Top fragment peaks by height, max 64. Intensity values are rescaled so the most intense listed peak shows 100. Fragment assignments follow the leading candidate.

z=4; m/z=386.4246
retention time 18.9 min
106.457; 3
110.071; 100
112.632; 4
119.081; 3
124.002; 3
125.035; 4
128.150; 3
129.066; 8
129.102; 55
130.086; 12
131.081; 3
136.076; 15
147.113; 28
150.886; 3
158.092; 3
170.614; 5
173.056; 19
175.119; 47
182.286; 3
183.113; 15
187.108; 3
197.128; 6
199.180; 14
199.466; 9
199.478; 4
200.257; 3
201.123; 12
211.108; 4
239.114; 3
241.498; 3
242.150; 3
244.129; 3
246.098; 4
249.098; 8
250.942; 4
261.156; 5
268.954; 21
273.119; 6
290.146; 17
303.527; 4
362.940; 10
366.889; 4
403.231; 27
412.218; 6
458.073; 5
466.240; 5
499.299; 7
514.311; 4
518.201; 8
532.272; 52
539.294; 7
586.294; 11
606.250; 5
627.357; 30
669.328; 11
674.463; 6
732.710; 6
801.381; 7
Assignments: 175.119 [y1 +R] | 290.146 [y2 +D] | 403.231 [y3 +I] | 532.272 [y4 +E] | 669.328 [y5 +H] | 158.092 [y1-NH3] | 273.119 [y2-NH3] | 466.240 [HVTQ internal] | 110.071 [Imm-H]
Candidate: M[Oxidation]C[Carbamidomethyl]THVTQHEIDR
Estimated confidence: strong
PTMs: oxidation on M1 and carbamidomethylation on C2
Chemical formula: C61H99N21O22S2
Theoretical neutral mass: 1541.6715 Da
Mass error: -1.4 ppm
Matched intensity: 39%
Cleavages seen: 5 of 11
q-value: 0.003
Source protein: Mitochondrial-processing peptidase subunit beta (A0A3Q0KC72)
Protein positions: 373-384
Protein's organism: Schistosoma mansoni
Precursor neutral mass: 1541.669 Da
Order not fixed by the main ion series: M1-Q7

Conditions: This one is from Schistosoma mansoni. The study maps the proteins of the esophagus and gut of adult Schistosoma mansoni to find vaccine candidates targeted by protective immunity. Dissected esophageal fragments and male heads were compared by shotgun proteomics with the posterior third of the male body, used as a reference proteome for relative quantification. Sample conditions: material: esophageal fragment; time: adult, 45 days after mouse infection. Digestion protease: trypsin.